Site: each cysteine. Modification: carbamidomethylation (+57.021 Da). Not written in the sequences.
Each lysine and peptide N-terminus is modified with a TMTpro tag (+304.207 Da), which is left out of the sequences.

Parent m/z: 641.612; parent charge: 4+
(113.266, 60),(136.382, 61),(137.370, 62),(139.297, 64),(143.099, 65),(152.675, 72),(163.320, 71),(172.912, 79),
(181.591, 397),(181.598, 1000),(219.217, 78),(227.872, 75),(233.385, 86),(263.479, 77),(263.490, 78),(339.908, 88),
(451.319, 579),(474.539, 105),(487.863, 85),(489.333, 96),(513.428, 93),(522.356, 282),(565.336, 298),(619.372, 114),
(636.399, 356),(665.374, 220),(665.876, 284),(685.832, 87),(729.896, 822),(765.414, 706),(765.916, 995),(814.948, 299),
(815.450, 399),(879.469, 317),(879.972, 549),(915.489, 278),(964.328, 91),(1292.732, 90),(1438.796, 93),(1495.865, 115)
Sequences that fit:
1) LAQRLQDAEEAVEAVNAK (confidence 99%)
Modified residues: only the fixed ones | Elemental formula: C98[13C]14H189N27[15N]4O36 | Share of listed intensity explained: 65% | Backbone bonds with an ion: 10 of 17 | Precursor neutral mass: 2562.419 Da | Order taken from the database: L1-A2, Q3-D7, A8-E9, A14-V15
Ions assigned:
m/z 451.319: y1
m/z 489.333: b2
m/z 522.356: y2
m/z 565.336: b7^2
m/z 619.372: y3-NH3
m/z 636.399: y3
m/z 665.374: b9^2
m/z 665.876: b9^2 isotope
m/z 729.896: b10^2
m/z 765.414: b11^2
m/z 765.916: b11^2 isotope
m/z 814.948: b12^2
m/z 815.450: b12^2 isotope
m/z 879.469: b13^2
m/z 879.972: b13^2 isotope

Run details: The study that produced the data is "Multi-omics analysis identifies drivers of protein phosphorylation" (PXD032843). The biological source of the sample is Mus musculus. Conditions of this sample: strain: Collaborative Cross strains (mixed in multiplex); material: heart; treatment: fasted 6 hours; extract: Fe-NTA phosphopeptide enrichment; multiplexed samples: male and female mice of 58 Collaborative Cross strains plus pooled reference. Peptides were produced with trypsin as the protease. Fragment ions were generated by HCD.